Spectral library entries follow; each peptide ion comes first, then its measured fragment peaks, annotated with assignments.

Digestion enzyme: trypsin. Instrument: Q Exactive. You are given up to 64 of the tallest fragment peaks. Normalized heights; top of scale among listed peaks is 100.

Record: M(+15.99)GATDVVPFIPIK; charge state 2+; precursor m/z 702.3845
101.214 3
102.055 6
104.053 8 Imm-M
110.072 14
112.042 5
113.071 6
120.081 31 Imm-F
125.071 5
126.116 3
129.102 24 y1-H2O
131.081 8
136.076 97
138.066 4
141.066 19 b2-CH4SO
147.113 39 y1
147.535 2
158.092 2
159.077 6
159.113 6
168.460 2
177.069 11 a2
183.149 24 IP-CO internal
184.072 11
193.098 3
197.127 3 VP internal
199.179 3
201.124 3
205.064 55 b2
211.144 18 IP internal
212.103 19 b3-CH4SO
217.135 8 PF-CO internal
226.119 3
233.165 3 FI-CO internal
245.129 27 PF internal
254.148 3
256.145 3
259.165 19
260.198 6 y2
261.158 4 FI internal
273.480 3
276.102 28 b3
284.139 12
290.114 4
316.149 4 TDV internal
317.175 4
330.217 4
333.193 7
357.250 100 y3
358.212 10 PFI internal
359.136 4 b4-H2O
365.108 3
377.147 3 b4
392.153 4
429.282 4
430.244 19
453.536 3
470.333 14 y4
476.743 4
508.212 4
527.248 5 b6-CH4SO
573.232 5 b6-H2O
691.792 4
714.453 35 y6
752.392 4
Est. probability: 99%

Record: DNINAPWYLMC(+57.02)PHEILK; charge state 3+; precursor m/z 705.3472
102.054 8 Imm-E
104.053 19 Imm-M
110.072 5 Imm-H
120.081 16
125.071 22
129.102 7 y1-H2O
130.086 6 y1-NH3
136.076 25 Imm-Y
141.102 5
143.045 8
147.113 15 y1
158.092 12
175.119 10
183.149 8
185.056 28
186.087 8
195.040 10
200.139 6
202.083 22 a2
207.124 5
211.144 10
212.067 21 b2-H2O
213.051 21 b2-NH3
219.079 5
228.134 11
230.077 100 b2
235.120 18
249.159 8
256.145 39
260.196 9 y2
283.141 10 NAP internal
284.139 61
298.139 8
317.175 20
322.155 10
339.202 7
343.161 8 b3
364.162 15 PHE internal
395.152 10 C(+57.02)PH internal
436.230 7
447.204 22 PWY internal
448.192 5
477.244 10 PHEI internal
502.324 6 y4
533.209 8
560.289 7 PWYL internal
590.329 8 PHEIL internal
599.294 29
639.381 7 y5
728.333 16
736.438 36 y6
738.380 15
768.315 11
815.369 43
867.422 25
881.396 15
896.459 12 y7
946.404 15
1027.502 30 y8
1061.433 17
1133.477 9
1140.593 23 y9
1303.664 39 y10
1489.708 6
Est. probability: 99%

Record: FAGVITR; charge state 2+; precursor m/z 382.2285
110.072 1
112.088 2 Imm-R-NH3
113.071 2
115.087 2
116.071 2
120.081 100 Imm-F
128.108 1
129.103 9 GV-CO internal
130.087 2
136.076 5
143.118 7
144.078 2
145.097 1
147.113 2
157.098 1 GV internal
171.113 1
173.092 1
173.129 20
175.119 19 y1
177.103 1
185.166 1
187.145 1 IT-CO internal
189.070 1
191.118 17 a2
201.124 3
205.102 4
207.114 1
215.140 3 IT internal
219.114 5 b2
228.135 4 AGV internal
245.126 2
246.157 1
255.146 2
258.147 1
259.141 9 y2-NH3
262.152 1
276.136 2 b3
276.168 2 y2
288.203 3
313.211 1
315.178 6
346.229 2
372.225 4 y3-NH3
375.237 2
387.274 1
389.252 7 y3
461.256 2
488.324 1 y4
543.339 1
545.342 29 y5
563.299 13
591.307 5
616.380 20 y6
648.362 3
689.444 2
Est. probability: 99%